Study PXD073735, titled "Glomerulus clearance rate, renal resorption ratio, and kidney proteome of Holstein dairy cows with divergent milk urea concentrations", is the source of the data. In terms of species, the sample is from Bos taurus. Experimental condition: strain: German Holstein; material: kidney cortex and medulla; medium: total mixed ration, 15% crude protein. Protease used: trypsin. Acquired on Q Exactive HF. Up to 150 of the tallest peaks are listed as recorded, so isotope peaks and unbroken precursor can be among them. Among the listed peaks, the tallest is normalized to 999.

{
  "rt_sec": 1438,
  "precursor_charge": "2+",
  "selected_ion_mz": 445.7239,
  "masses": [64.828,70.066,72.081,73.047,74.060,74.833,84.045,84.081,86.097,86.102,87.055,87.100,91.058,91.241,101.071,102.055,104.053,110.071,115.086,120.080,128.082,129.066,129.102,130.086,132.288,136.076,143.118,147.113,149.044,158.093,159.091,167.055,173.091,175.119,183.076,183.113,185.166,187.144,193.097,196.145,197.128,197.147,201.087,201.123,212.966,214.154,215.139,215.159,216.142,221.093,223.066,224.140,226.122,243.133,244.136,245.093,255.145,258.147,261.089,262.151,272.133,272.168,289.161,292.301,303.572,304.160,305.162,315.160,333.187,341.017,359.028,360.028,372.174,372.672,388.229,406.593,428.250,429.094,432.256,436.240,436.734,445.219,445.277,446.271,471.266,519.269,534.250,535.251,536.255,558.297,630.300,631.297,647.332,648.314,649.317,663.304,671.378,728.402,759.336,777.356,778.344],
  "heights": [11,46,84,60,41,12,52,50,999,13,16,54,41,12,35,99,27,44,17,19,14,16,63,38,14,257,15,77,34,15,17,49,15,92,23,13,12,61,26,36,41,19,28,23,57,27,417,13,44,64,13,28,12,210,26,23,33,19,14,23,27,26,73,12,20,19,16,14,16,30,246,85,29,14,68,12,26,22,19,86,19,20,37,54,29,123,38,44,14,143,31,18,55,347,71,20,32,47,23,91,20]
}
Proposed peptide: LEEMVNR [99%]
Modified residues: none; Formula: C36H63N11O13S; Bond coverage: 6 of 6; From protein: Tumor susceptibility 101 (TSG101, A0AAA9SNC1); Location: 271-277; Taxon: Bos taurus
Ion assignments: y1 = 175.119, y2 = 289.161, y3 = 388.229, y4 = 519.269, y5 = 648.314, y6 = 777.356, b2 = 243.133, b3 = 372.174, y1-NH3 = 158.093, y2-NH3 = 272.133, y5-H2O = 630.300, y6-H2O = 759.336, a2 = 215.139, internal-EM = 261.089, imm(V) = 72.081, imm(E-H2O) = 84.045, imm(L/I) = 86.097, imm(N) = 87.055, imm(E) = 102.055, imm(M) = 104.053, imm(L/I) isotope = 87.100, a2 isotope = 216.142, b2 isotope = 244.136, y5 isotope = 649.317